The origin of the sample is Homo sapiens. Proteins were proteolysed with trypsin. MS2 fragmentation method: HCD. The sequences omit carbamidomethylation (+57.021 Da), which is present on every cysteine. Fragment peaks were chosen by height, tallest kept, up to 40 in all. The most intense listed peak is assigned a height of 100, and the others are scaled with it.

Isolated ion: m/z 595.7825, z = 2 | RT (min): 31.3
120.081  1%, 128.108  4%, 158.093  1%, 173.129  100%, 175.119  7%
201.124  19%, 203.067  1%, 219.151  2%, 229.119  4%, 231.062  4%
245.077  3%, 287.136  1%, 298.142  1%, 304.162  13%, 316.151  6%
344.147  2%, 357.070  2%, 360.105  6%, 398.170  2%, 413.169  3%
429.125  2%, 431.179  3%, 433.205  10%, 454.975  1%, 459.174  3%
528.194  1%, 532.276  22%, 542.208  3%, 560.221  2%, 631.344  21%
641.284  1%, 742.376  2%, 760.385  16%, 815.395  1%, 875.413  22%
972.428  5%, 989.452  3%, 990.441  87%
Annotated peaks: 173.13 a2; 990.44 y8; 875.41 y7; 532.28 y4; 631.34 y5; 201.12 b2; 760.39 y6; 304.16 y2; 433.21 y3; 175.12 y1; 360.11 internal-DDE; 316.15 b3; 972.43 y8-H2O; 231.06 internal-DD; 229.12 internal-ID; 459.17 internal-DDEV; 431.18 b4; 542.21 b5-H2O; 245.08 internal-DE; 413.17 b4-H2O; 742.38 y6-H2O; 560.22 b5; 344.15 internal-IDD; 203.07 internal-DD-CO; 298.14 b3-H2O; 287.14 y2-NH3; 641.28 b6-H2O; 158.09 y1-NH3
Possible identities:
#1 SIDDEVVEQ[+0.9840]R (firm)
Modified residues: deamidation on Q9
Calculated mass: 1189.5463 Da
Error: +3.5 ppm
Cleavages seen: 8 of 9
Protein: 5'-AMP-activated protein kinase catalytic subunit alpha-2 (PRKAA2, P54646)
Protein's organism: Homo sapiens